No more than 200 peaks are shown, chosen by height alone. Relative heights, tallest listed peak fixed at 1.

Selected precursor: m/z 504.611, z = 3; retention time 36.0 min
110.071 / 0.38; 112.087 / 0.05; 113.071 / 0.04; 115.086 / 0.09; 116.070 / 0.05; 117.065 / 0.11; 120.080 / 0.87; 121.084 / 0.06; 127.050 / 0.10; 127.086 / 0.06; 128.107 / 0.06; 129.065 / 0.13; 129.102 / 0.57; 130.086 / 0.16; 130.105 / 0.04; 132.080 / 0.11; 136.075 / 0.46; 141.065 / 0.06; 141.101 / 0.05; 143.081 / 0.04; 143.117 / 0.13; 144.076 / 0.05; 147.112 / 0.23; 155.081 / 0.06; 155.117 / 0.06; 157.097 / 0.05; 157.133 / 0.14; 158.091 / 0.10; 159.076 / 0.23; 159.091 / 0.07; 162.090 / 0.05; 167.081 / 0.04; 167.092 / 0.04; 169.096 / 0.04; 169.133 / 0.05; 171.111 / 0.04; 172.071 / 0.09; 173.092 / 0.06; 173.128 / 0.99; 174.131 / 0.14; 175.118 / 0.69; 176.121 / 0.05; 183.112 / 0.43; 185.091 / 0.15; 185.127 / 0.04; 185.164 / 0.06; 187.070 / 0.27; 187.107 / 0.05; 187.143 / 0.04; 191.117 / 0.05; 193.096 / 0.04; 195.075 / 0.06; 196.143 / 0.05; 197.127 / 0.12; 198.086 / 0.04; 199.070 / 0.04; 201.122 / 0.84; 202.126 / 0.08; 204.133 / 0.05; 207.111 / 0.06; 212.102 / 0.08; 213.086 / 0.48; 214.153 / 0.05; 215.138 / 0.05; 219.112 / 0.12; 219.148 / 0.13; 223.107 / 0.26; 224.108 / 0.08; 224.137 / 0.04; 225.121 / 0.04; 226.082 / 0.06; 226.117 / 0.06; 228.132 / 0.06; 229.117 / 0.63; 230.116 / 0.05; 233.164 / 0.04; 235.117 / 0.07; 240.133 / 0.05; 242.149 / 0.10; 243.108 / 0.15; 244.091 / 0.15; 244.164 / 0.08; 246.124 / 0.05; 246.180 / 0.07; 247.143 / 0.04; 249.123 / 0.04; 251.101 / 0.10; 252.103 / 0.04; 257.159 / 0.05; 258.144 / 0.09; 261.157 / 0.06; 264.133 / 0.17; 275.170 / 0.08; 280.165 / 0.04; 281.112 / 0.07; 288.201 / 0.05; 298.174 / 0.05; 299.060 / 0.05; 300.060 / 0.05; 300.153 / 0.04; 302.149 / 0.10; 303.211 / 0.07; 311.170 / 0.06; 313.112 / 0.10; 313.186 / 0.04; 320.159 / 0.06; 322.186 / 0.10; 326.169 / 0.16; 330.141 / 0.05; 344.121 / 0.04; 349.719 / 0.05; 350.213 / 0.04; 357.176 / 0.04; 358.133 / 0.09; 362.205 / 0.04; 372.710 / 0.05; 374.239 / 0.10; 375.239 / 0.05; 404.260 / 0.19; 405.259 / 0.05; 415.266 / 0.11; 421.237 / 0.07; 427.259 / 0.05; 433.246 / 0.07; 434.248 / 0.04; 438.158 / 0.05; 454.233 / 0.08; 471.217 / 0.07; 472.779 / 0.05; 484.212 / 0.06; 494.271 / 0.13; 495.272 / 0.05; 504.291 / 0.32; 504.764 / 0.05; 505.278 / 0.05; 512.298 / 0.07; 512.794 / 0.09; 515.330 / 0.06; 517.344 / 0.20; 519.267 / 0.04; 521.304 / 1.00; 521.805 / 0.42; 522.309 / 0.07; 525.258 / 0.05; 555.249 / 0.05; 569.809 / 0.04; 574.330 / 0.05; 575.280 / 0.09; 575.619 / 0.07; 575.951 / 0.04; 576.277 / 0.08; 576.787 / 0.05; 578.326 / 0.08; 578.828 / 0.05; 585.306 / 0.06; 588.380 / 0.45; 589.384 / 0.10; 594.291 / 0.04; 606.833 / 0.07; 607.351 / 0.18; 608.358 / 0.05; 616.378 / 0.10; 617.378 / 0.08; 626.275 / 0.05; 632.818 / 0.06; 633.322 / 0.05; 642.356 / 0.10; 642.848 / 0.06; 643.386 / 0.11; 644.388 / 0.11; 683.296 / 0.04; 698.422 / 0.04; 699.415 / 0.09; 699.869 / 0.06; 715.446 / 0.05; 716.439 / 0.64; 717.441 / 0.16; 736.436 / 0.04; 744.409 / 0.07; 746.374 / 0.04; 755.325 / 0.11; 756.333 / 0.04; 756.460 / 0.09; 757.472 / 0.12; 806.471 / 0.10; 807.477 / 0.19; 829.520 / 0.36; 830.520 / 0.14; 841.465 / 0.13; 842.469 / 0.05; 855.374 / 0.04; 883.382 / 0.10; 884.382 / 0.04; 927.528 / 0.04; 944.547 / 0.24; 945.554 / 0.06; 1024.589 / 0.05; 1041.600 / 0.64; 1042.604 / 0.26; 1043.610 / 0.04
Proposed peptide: LDAGNPDIQALTKR (0.99)
Bonds covered: 13 of 13
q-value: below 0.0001
Source protein: Uncharacterized protein (PTTT1_LOCUS17549, A0A8J9X3T6)
Order not fixed by the main ion series: none
Ion assignments: 175.118 y1 | 303.211 y2 | 404.260 y3 | 517.344 y4 | 588.380 y5 | 716.439 y6 | 829.520 y7 | 415.266 y7^2+ | 944.547 y8 | 472.779 y8^2+ | 1041.600 y9 | 521.304 y9^2+ | 578.326 y10^2+ | 606.833 y11^2+ | 642.356 y12^2+ | 699.869 y13^2+ | 229.117 b2 | 300.153 b3 | 357.176 b4 | 471.217 b5 | 683.296 b7 | 158.091 y1-NH3 | 698.422 y6-H2O | 699.415 y6-NH3 | 349.719 y6-H2O^2+ | 350.213 y6-NH3^2+ | 927.528 y8-NH3 | 512.298 y9-H2O^2+ | 512.794 y9-NH3^2+ | 569.809 y10-NH3^2+ | 201.122 a2 | 243.108 AGN internal | 244.091 DAG internal | 313.186 IQA internal | 326.169 PDI internal | 358.133 DAGN internal | 112.087 imm R-NH3 | 176.121 y1 isotope | 202.126 a2 isotope | 521.805 y9^2+ isotope | 522.309 y9^2+ 2nd isotope | 578.828 y10^2+ isotope | 589.384 y5 isotope | 717.441 y6 isotope | 830.520 y7 isotope | 945.554 y8 isotope | 1042.604 y9 isotope | 1043.610 y9 2nd isotope

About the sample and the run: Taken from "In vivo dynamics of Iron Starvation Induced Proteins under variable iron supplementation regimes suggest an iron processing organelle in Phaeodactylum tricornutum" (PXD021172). Species of origin: Phaeodactylum tricornutum. The sample: material: cells. The proteins had been digested by trypsin. Recorded on Q Exactive Plus.